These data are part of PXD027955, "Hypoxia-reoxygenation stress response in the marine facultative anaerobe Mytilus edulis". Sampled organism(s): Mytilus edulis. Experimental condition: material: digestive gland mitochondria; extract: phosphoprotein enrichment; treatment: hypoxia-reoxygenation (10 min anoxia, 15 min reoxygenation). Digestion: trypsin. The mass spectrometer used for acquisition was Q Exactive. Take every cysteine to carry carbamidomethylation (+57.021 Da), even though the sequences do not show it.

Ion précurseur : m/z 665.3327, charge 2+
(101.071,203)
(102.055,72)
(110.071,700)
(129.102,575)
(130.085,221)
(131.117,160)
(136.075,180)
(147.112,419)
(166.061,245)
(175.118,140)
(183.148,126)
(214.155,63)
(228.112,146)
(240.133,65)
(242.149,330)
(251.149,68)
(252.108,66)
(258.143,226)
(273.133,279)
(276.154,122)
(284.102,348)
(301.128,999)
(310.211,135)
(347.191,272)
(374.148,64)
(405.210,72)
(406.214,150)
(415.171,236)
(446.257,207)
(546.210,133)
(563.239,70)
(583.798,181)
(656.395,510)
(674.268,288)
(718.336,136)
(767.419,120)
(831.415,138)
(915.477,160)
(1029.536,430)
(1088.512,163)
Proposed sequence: LQEQLADQQEK
Match confidence: secure, 99%
Mods: none; Molecular formula: C55H92N16O22; Calculated monoisotopic mass: 1328.6572 Da; Residues whose order the peaks leave open: L1-Q2, E3-Q4, A6-Q9
Matched peaks: 101.071 -> imm(Q) | 102.055 -> imm(E) | 129.102 -> y1-18 | 130.085 -> y1-17 | 147.112 -> y1 | 214.155 -> a2 | 242.149 -> b2 | 258.143 -> y2-18 | 276.154 -> y2 | 718.336 -> y6 | 831.415 -> y7 | 1088.512 -> y9